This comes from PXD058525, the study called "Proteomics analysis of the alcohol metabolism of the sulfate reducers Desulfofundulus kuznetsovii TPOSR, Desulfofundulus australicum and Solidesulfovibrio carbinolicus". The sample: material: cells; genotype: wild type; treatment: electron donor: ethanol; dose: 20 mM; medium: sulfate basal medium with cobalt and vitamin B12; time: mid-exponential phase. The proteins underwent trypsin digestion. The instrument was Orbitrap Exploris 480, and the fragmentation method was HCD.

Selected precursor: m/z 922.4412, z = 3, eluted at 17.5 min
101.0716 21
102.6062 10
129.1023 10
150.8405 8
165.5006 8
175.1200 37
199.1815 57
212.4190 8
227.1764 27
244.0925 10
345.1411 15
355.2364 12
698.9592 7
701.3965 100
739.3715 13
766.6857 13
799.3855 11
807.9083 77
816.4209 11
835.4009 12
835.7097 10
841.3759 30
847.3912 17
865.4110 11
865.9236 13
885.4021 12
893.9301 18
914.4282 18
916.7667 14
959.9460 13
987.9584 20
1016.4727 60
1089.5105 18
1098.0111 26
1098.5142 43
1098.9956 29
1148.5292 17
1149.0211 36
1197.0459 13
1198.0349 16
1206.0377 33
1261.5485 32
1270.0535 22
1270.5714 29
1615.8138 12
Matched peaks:
175.1200 y1 +R
701.3965 y6
816.4209 y7 +D
739.3715 y15++
807.9083 y16++ +H
865.4110 y17++ +N(deam)
893.9301 y18++ +G
987.9584 y20++ +GM
1016.4727 y21++ +G
1098.0111 y22++ +Y
1148.5292 y23++ +T
1206.0377 y24++ +D
1270.0535 y25++ +Q
227.1764 b2 +II
355.2364 b3 +Q
799.3855 y7-NH3
885.4021 y18-NH3++
1197.0459 y24-H2O++
1261.5485 y25-NH3++
1270.5714 b12-H2O
199.1815 a2
916.7667 parent-NH3+++
244.0925 QD internal
345.1411 QDT internal
101.0716 Q immonium
1098.5142 y22++ M+1
1149.0211 y23++ M+1
ID: IIQDTYGGMGN(deam)HGGGAFSGKDPSKVDR - 98%
Molecular formula: C117H181N35O41S
Calculated monoisotopic mass: 2764.2875 Da
Mass error: +5.2 ppm
Bond coverage: 13 of 26
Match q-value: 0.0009
Source protein: S-adenosylmethionine synthase (metK, A0A4P6HGM5)
Observed mass: 2764.302 Da